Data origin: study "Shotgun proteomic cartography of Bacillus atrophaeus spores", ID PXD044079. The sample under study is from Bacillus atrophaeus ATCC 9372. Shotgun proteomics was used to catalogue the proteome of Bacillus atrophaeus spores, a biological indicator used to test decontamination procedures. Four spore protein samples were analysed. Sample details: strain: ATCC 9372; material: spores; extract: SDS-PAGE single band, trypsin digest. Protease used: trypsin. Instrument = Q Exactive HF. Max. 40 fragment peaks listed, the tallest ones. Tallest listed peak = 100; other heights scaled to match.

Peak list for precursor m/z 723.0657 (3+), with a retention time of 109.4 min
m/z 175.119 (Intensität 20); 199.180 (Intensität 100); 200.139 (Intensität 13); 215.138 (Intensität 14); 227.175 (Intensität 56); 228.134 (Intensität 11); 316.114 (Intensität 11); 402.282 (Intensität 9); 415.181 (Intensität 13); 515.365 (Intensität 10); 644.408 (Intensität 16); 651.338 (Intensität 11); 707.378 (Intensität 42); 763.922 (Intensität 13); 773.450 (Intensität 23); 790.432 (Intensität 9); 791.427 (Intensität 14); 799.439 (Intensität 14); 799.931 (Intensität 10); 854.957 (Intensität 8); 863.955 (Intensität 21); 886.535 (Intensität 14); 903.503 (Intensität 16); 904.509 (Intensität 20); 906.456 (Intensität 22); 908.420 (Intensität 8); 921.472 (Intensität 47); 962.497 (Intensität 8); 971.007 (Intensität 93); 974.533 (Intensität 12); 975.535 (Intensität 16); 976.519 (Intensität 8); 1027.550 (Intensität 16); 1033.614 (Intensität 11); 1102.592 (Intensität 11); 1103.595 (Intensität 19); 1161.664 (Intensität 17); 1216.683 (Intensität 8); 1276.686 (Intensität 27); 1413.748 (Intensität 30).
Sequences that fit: {"LLVDEAIHDQFLEEIVKR": "99%"}
Modified residues: none
Elemental formula: C98H159N25O30
Calculated monoisotopic mass: 2166.1685 Da
Bonds covered: 15 of 17
From protein: Betaine-aldehyde dehydrogenase (BATR1942_13345, A0ABM5M0A5)
Organism: Bacillus atrophaeus
Order not fixed by the main ion series: Q10-F11, V16-K17
Ion assignments: [(175.119, "y1"), (199.180, "a2"), (227.175, "b2"), (316.114, "int DEA"), (402.282, "y3"), (415.181, "int VDEA"), (515.365, "y4"), (644.408, "y5"), (707.378, "y11^2"), (763.922, "y12^2"), (773.450, "y6"), (790.432, "y13-H2O^2"), (799.439, "y13^2"), (854.957, "y14-H2O^2"), (863.955, "y14^2"), (886.535, "y7"), (921.472, "y15^2"), (962.497, "y16-NH3^2"), (971.007, "y16^2"), (1027.550, "y17^2"), (1161.664, "y9"), (1276.686, "y10"), (1413.748, "y11")]